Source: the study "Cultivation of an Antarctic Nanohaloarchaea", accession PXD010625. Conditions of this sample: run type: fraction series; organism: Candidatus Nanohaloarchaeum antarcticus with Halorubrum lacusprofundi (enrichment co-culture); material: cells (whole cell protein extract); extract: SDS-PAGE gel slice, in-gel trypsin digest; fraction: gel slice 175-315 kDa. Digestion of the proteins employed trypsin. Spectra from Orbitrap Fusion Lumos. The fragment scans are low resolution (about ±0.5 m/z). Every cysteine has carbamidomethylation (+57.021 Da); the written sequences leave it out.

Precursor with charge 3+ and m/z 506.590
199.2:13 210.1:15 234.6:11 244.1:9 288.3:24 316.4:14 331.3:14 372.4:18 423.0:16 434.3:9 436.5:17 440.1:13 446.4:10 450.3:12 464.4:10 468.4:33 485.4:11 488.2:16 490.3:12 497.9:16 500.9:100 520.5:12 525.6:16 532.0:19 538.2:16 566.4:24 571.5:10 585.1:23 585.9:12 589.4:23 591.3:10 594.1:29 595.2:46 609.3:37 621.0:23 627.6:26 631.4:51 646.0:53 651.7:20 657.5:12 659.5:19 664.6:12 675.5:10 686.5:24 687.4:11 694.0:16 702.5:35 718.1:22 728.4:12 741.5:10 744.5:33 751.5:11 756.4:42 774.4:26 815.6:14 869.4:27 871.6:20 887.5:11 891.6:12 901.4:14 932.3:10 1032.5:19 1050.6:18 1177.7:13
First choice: EAMHSAFLYHAIK
Confidence: 0.99
PTMs: none; Monoisotopic mass: 1516.7497 Da; Share of listed intensity explained: 44%; Observed mass: 1516.748 Da
Assignments:
mz,ion
331.3,y3+
468.4,y4+
631.4,y5+
316.4,y5++
744.5,y6+
891.6,y7+
446.4,y7++
594.1,y10++
659.5,y11++
774.4,b7+
887.5,b8+
1050.6,b9+
686.5,b12++
450.3,y4-H2O+
538.2,b5-H2O+
609.3,b6-H2O+
756.4,b7-H2O+
869.4,b8-H2O+
621.0,b11-H2O++
525.6,y9++ or b9++
500.9,precursor-H2O+++